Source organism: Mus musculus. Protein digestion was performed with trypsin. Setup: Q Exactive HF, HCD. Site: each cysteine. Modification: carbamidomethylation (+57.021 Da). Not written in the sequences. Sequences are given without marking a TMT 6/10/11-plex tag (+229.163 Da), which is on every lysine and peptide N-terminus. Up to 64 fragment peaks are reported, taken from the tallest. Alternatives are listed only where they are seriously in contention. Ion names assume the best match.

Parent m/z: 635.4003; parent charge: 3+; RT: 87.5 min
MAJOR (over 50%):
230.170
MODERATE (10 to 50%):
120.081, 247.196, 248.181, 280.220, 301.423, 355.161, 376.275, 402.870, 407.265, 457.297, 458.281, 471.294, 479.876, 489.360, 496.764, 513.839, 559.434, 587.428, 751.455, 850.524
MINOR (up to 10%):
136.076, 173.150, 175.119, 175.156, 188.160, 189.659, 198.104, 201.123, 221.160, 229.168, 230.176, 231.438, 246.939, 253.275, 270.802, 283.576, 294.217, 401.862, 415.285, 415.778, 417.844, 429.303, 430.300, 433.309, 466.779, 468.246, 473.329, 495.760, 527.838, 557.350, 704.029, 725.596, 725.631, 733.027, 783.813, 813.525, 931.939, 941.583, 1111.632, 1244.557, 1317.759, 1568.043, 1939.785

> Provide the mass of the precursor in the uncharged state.
1903.179 Da, calculated as (m/z − 1.00728) × 3.

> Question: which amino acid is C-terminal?
Lysine, K.

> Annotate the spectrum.
376.275 (y1); 489.360 (y2); 751.455 (y4); 850.524 (y5); 1317.759 (y9); 587.428 (b1); 294.217 (b1++); 813.525 (b3); 407.265 (b3++); 941.583 (b4); 471.294 (b4++); 527.838 (b5++); 559.434 (a1); 355.161 (internal PEQ); 468.246 (internal PEQI); 120.081 (F immonium); 230.170 (intact tag)

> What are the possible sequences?
KPEQIVDFLK
Chance of being right: 99%

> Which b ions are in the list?
b1, b3, b4 and b5.